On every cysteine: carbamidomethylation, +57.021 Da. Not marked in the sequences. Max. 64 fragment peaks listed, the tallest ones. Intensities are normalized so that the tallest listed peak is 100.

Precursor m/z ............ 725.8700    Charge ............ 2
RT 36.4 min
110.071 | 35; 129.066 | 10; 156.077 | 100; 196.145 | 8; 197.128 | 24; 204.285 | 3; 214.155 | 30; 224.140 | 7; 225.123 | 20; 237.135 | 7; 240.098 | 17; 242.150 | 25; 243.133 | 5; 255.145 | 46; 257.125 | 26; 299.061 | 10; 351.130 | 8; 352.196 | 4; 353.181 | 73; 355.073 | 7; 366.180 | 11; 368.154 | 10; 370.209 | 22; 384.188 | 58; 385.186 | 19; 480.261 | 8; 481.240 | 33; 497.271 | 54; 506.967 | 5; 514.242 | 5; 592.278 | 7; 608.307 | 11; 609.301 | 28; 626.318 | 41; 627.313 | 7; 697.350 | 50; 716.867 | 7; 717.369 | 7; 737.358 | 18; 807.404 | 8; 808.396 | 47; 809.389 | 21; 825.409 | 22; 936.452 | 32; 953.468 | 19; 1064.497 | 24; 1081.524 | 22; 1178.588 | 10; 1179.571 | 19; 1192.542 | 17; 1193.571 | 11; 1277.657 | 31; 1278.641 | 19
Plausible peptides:
1. QLQQQQAELEVH: confident
Modifications: none; Molecular formula: C61H99N19O22; Matched intensity: 79%; Bond coverage: 8 of 11; From protein: Aryl hydrocarbon receptor nuclear translocator 2 (ARNT2, Q9HBZ2); Location: 440-451
Interpreted peaks:
110.071 | 35 <H immonium>; 129.066 | 10 <?>; 156.077 | 100 <y1>; 196.145 | 8 <?>; 197.128 | 24 <?>; 204.285 | 3 <?>; 214.155 | 30 <a2>; 224.140 | 7 <b2-H2O>; 225.123 | 20 <b2-NH3>; 237.135 | 7 <y2-H2O>; 240.098 | 17 <?>; 242.150 | 25 <b2>; 243.133 | 5 <internal EL>; 255.145 | 46 <y2>; 257.125 | 26 <internal QQ>; 299.061 | 10 <?>; 351.130 | 8 <?>; 352.196 | 4 <b3-H2O>; 353.181 | 73 <b3-NH3>; 355.073 | 7 <?>; 366.180 | 11 <y3-H2O>; 368.154 | 10 <?>; 370.209 | 22 <b3>; 384.188 | 58 <y3>; 385.186 | 19 <internal QQQ>; 480.261 | 8 <b4-H2O>; 481.240 | 33 <b4-NH3>; 497.271 | 54 <y4>; 506.967 | 5 <?>; 514.242 | 5 <?>; 592.278 | 7 <?>; 608.307 | 11 <?>; 609.301 | 28 <b5-NH3>; 626.318 | 41 <?>; 627.313 | 7 <?>; 697.350 | 50 <y6>; 716.867 | 7 <precursor-H2O++>; 717.369 | 7 <precursor-H2O++ iso1>; 737.358 | 18 <b6-NH3>; 807.404 | 8 <b7-H2O>; 808.396 | 47 <b7-NH3>; 809.389 | 21 <?>; 825.409 | 22 <?>; 936.452 | 32 <b8-H2O>; 953.468 | 19 <y8>; 1064.497 | 24 <y9-NH3>; 1081.524 | 22 <y9>; 1178.588 | 10 <b10-H2O>; 1179.571 | 19 <b10-NH3>; 1192.542 | 17 <?>; 1193.571 | 11 <?>; 1277.657 | 31 <b11-H2O>; 1278.641 | 19 <b11-NH3>

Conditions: Derived from Homo sapiens. Ions fragmented via HCD.